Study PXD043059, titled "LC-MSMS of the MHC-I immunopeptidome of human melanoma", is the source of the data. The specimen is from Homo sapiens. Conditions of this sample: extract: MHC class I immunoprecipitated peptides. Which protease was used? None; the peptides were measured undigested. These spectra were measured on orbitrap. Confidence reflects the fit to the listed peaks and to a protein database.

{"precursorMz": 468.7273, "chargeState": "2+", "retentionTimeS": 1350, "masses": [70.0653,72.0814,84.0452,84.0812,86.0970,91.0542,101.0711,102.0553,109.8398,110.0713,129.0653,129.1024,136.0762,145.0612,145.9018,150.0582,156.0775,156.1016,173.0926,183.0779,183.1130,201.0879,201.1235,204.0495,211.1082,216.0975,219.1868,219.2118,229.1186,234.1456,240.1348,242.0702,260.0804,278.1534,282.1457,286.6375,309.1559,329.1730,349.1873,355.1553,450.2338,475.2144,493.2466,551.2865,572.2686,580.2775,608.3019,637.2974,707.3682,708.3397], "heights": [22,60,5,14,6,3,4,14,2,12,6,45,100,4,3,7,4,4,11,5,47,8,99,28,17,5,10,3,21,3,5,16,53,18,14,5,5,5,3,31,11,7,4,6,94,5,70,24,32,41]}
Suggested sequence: EVAGSSQKM
Match confidence: secure
Other possibilities: none in contention
Modifications: none
Molecular formula: C37H65N11O15S
Error: +1.9 ppm
Protein's organism: Homo sapiens
Order not fixed by the main ion series: E1-V2, S6-Q7
Annotation:
- 72.0814: imm V
- 84.0452: imm E-H2O
- 84.0812: imm K-NH3
- 101.0711: imm Q
- 102.0553: a1+
- 150.0582: y1+
- 201.1235: a2+
- 211.1082: b2-H2O+
- 216.0975: int(AGS)
- 229.1186: b2+
- 278.1534: y2+
- 282.1457: b3-H2O+
- 493.2466: y4+
- 580.2775: y5+
- 637.2974: y6+
- 708.3397: y7+